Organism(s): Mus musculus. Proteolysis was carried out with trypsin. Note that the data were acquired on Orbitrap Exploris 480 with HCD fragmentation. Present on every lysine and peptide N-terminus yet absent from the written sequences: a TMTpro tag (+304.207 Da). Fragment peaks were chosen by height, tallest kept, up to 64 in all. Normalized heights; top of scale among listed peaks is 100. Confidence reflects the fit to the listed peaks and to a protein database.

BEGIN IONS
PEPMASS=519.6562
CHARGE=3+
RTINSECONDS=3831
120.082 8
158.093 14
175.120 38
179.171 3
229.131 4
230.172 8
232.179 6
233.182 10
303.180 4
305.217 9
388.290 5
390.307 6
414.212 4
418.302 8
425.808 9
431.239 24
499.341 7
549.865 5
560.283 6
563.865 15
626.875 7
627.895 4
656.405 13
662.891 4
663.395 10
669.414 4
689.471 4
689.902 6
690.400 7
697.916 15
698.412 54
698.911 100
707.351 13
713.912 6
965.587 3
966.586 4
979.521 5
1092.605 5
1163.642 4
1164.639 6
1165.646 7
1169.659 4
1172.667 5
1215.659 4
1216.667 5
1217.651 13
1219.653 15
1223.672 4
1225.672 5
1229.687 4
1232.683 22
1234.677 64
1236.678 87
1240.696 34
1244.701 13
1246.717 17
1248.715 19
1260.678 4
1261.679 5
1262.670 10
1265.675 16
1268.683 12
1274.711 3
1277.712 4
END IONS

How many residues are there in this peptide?
The peptide has 8 residues.

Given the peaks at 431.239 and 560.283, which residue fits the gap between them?
Gap of 129.044 observed, consistent with residue mass 129.043 for glutamate (E).

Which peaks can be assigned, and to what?
175.120 [y1]; 303.180 [y3]; 431.239 [y4]; 560.283 [y5]; 707.351 [y6]; 418.302 [b1]; 425.808 [b2^2]; 499.341 [b3^2]; 563.865 [b4^2]; 627.895 [b5^2]; 656.405 [b6^2]; 158.093 [y1-NH3]; 229.131 [y2-NH3]; 414.212 [y4-NH3]; 390.307 [a1]; 120.082 [immonium F]; 305.217 [intact tag]

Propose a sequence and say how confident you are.
LKFEQGAR
Confidence: very high

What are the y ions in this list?
y1, y3, y4, y5 and y6.

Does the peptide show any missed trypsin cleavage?
1, namely after K2.

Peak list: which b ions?
b1, b2, b3, b4, b5 and b6.